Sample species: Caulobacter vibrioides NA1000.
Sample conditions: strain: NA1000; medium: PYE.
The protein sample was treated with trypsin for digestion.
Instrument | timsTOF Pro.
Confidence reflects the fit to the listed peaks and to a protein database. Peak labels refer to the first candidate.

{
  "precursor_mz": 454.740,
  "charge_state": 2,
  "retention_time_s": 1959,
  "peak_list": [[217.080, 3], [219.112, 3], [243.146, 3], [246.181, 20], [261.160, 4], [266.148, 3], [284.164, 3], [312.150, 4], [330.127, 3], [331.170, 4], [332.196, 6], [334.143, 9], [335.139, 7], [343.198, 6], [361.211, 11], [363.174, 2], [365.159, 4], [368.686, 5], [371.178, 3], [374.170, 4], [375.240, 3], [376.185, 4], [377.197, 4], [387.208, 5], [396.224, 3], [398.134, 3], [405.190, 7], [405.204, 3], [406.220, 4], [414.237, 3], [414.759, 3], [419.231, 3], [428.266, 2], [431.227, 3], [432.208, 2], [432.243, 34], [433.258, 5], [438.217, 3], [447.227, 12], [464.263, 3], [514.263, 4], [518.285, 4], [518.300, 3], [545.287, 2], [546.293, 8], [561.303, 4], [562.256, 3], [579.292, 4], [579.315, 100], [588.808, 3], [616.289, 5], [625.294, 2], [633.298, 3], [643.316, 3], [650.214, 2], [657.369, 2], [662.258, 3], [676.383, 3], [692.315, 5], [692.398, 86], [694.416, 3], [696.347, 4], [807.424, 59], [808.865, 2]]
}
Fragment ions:
246.18 → y2 +VK
361.21 → y3 +D
432.24 → y4 +A
579.32 → y5 +F
692.40 → y6 +L
807.42 → y7 +D
217.08 → b2 +TD
343.20 → y3-H2O
414.24 → y4-H2O
561.30 → y5-H2O
312.15 → b3-H2O
219.11 → internal FA
261.16 → internal LF
332.20 → internal LFA
376.19 → internal DLF
447.23 → internal DLFA
Rank 1: TDLFADVK
Chance of being right: 0.99
Not ruled out: nothing close
PTMs: none; Intensity explained: 68%; Bond coverage: 6 of 7; From protein: Outer membrane protein assembly factor BamA (bamA, A0A0H3C9L0); Location: 87-94; Taxon: Caulobacter vibrioides; Neutral mass: 907.465 Da; Order taken from the database: V7-K8